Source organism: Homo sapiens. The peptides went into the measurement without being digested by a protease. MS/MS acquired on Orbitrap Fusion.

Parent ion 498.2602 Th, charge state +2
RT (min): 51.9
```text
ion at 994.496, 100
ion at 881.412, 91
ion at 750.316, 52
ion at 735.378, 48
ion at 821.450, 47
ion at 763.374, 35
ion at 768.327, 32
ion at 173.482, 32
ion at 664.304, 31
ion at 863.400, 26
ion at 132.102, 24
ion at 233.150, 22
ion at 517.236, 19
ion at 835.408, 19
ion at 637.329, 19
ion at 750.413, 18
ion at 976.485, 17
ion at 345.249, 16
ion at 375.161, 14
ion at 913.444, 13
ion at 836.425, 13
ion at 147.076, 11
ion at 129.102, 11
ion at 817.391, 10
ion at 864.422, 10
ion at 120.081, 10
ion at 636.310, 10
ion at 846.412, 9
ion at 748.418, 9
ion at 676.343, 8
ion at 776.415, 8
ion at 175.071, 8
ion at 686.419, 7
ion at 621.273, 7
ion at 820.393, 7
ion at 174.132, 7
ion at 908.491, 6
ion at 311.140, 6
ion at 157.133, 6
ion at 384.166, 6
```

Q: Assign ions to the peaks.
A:
132.102	y1 +L
233.150	y2 +T
750.413	y6
821.450	y7 +A
908.491	y8 +S
175.071	b2 +SS
517.236	b5 +ADR
664.304	b6 +F
763.374	b7 +V
864.422	b8 +T
846.412	b8-H2O
147.076	a2
636.310	a6
735.378	a7
836.425	a8
120.081	imm(F)

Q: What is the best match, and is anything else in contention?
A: SSADRFVTL
Probability correct: 99%